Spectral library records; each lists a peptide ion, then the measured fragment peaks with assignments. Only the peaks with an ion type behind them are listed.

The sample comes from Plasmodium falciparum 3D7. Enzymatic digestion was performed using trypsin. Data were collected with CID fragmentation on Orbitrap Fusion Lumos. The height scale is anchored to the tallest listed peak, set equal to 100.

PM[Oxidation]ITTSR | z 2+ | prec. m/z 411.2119
724.366;13 (y6+)
706.362;1 (y6-H2O+)
660.367;8 (y6-CH4SO+)
577.330;70 (y5+)
559.319;2 (y5-H2O+)
464.246;36 (y4+)
459.227;1 (b4+)
446.235;1 (y4-H2O+)
379.214;100 (precursor-CH4SO++)
363.199;7 (y3+)
362.686;3 (y6++)
358.179;7 (b3+)
330.687;3 (y6-CH4SO++)
294.181;3 (b3-CH4SO+)
262.151;2 (y2+)
245.096;37 (b2+)
217.101;3 (a2+)
181.097;12 (b2-CH4SO+)
175.119;2 (y1+)
Assignment confidence: confident, 99%